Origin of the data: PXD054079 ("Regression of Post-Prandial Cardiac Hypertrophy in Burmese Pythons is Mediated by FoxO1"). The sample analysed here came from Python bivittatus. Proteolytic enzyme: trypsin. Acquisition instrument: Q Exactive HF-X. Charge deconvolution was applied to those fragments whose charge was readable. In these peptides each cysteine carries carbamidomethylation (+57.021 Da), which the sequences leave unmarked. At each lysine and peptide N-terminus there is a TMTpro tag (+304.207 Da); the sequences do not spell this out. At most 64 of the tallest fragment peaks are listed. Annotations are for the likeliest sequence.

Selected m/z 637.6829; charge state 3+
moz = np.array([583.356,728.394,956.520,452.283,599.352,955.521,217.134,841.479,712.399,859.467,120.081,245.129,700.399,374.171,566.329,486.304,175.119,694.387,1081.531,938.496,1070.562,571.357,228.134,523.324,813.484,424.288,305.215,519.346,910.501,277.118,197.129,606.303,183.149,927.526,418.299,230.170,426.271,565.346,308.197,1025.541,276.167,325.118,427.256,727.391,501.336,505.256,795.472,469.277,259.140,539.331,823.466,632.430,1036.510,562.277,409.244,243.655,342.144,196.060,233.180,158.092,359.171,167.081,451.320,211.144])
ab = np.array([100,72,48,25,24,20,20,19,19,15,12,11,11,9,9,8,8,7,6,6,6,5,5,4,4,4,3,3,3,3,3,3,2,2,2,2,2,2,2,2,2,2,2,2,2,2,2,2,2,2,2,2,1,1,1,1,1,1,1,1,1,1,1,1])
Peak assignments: 120.08 imm. F, 158.09 y1-NH3, 175.12 y1, 183.15 internal PI-CO, 211.14 internal PI, 217.13 internal PF-CO, 228.13 internal IN, 243.66 y4(2+), 245.13 internal PF, 259.14 y2-NH3, 276.17 y2, 277.12 internal FE, 305.22 whole tag, 308.20 internal PPI, 359.17 internal NPF, 374.17 internal PFE, 409.24 internal PPIT, 424.29 a1, 452.28 b1, 469.28 y4-NH3, 486.30 y4, 565.35 y5-H2O, 566.33 y5-NH3, 571.36 a2, 583.36 y5, 599.35 b2, 694.39 y6-H2O, 700.40 a3, 712.40 y6, 728.39 b3, 813.48 a4, 823.47 b4-H2O, 841.48 b4, 859.47 y7, 927.53 a5, 938.50 b5-NH3, 955.52 b5, 956.52 y8, 1070.56 y9
Candidate: FFEINPFEPPITR - very strong, 99%
Chemical formula: C86[13C]7H136N18[15N]2O23 | Monoisotopic mass: 1910.0263 Da | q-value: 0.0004 | Protein match: NADH dehydrogenase [ubiquinone] 1 alpha subcomplex subunit 9, mitochondrial (NDUFA9, A0A9F5J0N8) | Residues: 302-314 | Taxon: Python bivittatus | Order not shown by the fragments: P10-I11